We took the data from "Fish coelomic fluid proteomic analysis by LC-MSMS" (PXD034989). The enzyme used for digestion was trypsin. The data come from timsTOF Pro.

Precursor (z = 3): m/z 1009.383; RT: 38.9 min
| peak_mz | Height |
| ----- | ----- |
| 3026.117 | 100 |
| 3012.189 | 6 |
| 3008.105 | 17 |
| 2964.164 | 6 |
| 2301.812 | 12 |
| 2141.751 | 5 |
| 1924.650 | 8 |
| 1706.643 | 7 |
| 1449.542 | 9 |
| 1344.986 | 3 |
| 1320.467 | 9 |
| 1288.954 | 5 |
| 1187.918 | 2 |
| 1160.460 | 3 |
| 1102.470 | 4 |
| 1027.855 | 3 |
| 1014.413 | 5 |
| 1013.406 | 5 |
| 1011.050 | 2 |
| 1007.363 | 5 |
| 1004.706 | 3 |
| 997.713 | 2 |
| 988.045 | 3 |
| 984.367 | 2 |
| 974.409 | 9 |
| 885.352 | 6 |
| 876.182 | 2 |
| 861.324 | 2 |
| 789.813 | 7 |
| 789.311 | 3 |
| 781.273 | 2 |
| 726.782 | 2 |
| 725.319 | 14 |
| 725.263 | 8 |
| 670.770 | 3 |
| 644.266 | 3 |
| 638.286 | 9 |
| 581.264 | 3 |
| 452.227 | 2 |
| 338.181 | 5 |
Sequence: RWENC[+57.0215]DIQDC[+57.0215]AEEC[+57.0215]M[+15.9949]QC[+57.0215]SGENYR
Certainty: high, 99%
Modifications: carbamidomethylation on C5, carbamidomethylation on C10, carbamidomethylation on C14, oxidation on M15 and carbamidomethylation on C17
Monoisotopic mass: 3025.1154 Da
Intensity explained: 79%
Bonds covered: 13 of 22
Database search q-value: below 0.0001
Precursor neutral mass: 3025.127 Da
Stretches of unproven order: R1-D6, D9-E12, Y22-R23
Explained peaks: y2 (338.181), y3 (452.227), y4 (581.264), y5 (638.286), y6 (725.319), y7 (885.352), y8 (1013.406), y9 (1160.460), y10 (1320.467), y11 (1449.542), y11++ (725.263), y15 (1924.650), b6 (861.324), b7 (974.409), b8 (1102.470), b12++ (789.311), b13 (1706.643), b15++ (1007.363), b16 (2141.751), b17 (2301.812), b21++ (1344.986), y12-NH3++ (781.273), precursor-CH4SO+++ (988.045), precursor (3026.117), y8 isotope (1014.413)